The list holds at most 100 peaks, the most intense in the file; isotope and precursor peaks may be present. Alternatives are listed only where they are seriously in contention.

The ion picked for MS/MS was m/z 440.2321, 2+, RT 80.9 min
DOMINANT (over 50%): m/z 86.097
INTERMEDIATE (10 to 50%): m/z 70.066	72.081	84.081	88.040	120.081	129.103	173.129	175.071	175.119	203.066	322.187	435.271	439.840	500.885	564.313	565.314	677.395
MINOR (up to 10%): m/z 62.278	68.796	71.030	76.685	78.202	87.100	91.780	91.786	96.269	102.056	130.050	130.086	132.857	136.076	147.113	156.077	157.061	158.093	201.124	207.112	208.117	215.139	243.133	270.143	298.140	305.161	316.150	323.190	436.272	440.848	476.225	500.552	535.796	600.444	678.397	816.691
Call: DSLELFR
Chance of being right: 0.99
Modifications: none; Elemental formula: C39H62N10O13; Precursor error: -0.2 ppm; Explained intensity: 67%; Backbone bonds with an ion: 5 of 6; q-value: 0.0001; From protein: 26S proteasome non-ATPase regulatory subunit 5 (Psmd5, Q8BJY1); Neutral mass: 878.450 Da; Stretches of unproven order: D1-S2
Ions assigned: 86.097 immonium L/I, 564.313 y4, 175.071 a2, 435.271 y3, 120.081 immonium F, 175.119 y1, 203.066 b2, 565.314 y4 13C, 322.187 y2, 677.395 y5, 88.040 a1, 173.129 internal SL-CO, 215.139 internal LE-CO, 87.100 immonium L/I 13C, 298.140 b3-H2O, 436.272 y3 13C, 243.133 internal LE, 316.150 b3, 678.397 y5 13C, 158.093 y1-NH3, 305.161 y2-NH3, 201.124 internal SL, 323.190 y2 13C, 102.056 immonium E

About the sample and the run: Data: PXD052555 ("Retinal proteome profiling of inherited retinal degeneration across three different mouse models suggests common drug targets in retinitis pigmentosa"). Taxonomy: Mus musculus. The sample: material: retina; genotype: wild type; health: healthy; time: postnatal day 38; setting: dark rearing to postnatal day 28, then cyclic light rearing for 9 days; sex: female. Proteins were cut into peptides with trypsin. Mass spectrometer: Q Exactive. Fragmentation method: HCD.